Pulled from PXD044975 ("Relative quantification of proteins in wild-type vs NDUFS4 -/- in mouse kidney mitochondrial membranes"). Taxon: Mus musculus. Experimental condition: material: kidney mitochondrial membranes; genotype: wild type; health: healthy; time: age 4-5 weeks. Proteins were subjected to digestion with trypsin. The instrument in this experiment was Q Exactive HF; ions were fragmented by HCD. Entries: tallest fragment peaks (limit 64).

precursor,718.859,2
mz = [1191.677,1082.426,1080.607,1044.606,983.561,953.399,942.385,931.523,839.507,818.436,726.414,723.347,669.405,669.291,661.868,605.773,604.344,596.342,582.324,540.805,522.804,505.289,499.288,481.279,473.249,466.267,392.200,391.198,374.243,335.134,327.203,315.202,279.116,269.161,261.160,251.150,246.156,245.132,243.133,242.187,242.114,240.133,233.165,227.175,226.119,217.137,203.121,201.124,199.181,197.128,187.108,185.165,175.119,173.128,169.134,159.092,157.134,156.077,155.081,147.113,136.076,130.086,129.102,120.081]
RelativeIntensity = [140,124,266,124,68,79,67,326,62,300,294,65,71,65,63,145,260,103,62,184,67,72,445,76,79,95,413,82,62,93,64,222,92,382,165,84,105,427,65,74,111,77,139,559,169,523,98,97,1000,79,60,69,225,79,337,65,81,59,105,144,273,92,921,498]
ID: LLKEDDSYGFHL
Confidence: 99%
Close rivals: none close
Formula: C66H97N15O21 | Explained intensity: 30% | Cleavages seen: 5 of 11 | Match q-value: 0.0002 | Neutral mass: 1435.703 Da | Termini: one end was not made by the enzyme
Peaks accounted for:
m/z 269.161: y2
m/z 473.249: y4
m/z 723.347: y6
m/z 953.399: y8
m/z 605.773: y10++
m/z 227.175: b2
m/z 251.150: y2-H2O
m/z 392.200: b7-H2O++
m/z 199.181: a2
m/z 120.081: F immonium
m/z 136.076: Y immonium